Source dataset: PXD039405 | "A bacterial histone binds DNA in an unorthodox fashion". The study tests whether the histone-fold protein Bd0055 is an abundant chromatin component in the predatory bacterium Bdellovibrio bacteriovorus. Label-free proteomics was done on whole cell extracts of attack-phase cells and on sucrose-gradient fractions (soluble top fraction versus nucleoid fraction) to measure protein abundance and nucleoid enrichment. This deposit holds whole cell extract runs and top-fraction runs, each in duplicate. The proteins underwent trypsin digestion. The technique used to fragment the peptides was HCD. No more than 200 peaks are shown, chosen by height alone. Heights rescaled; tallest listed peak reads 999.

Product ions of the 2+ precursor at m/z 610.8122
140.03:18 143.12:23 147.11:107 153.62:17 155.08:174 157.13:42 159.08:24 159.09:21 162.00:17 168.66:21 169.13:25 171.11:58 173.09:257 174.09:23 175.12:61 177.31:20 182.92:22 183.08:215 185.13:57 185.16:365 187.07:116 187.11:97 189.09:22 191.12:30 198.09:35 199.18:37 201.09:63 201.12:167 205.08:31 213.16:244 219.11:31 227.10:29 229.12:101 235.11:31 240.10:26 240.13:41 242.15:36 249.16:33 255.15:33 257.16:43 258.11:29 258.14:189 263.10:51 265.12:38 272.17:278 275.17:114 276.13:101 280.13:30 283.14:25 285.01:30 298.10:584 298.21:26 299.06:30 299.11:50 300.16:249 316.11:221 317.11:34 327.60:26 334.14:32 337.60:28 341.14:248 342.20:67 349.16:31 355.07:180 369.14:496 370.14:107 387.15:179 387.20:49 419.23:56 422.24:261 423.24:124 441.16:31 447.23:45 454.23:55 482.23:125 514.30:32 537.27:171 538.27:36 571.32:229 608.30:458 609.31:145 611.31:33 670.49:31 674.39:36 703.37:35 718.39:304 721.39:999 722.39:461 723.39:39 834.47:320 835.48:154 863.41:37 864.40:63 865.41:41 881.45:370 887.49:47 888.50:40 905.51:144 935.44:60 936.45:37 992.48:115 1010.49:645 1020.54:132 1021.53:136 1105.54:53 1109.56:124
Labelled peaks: 147.11 [y1], 275.17 [y2], 422.24 [y3], 537.27 [y4], 608.30 [y5], 721.39 [y6], 834.47 [y7], 905.51 [y8], 1020.54 [y9], 201.09 [b2], 316.11 [b3], 387.15 [b4], 257.16 [y2-H2O], 258.14 [y2-NH3], 703.37 [y6-H2O], 887.49 [y8-H2O], 183.08 [b2-H2O], 298.10 [b3-H2O], 369.14 [b4-H2O], 482.23 [b5-H2O], 173.09 [a2], 157.13 [AI-CO internal], 159.08 [AD-CO internal], 185.13 [AI internal], 187.07 [AD internal], 235.11 [DF-CO internal], 258.11 [ADA internal], 263.10 [DF internal], 276.13 [FQ internal], 298.21 [AIL internal], 300.16 [DAI internal], 334.14 [ADF internal], 174.09 [a2 isotope], 299.11 [b3-H2O isotope], 370.14 [b4-H2O isotope], 423.24 [y3 isotope], 538.27 [y4 isotope], 609.31 [y5 isotope], 722.39 [y6 isotope], 723.39 [y6 2nd isotope], 835.48 [y7 isotope], 888.50 [y8-H2O isotope], 1021.53 [y9 isotope]
Match: EADAILADFQK, probability 99%
Chemical formula: C54H85N13O19
Share of listed intensity explained: 58%
Bond coverage: 9 of 10
Neutral mass: 1219.610 Da
Order not fixed by the main ion series: E1-A2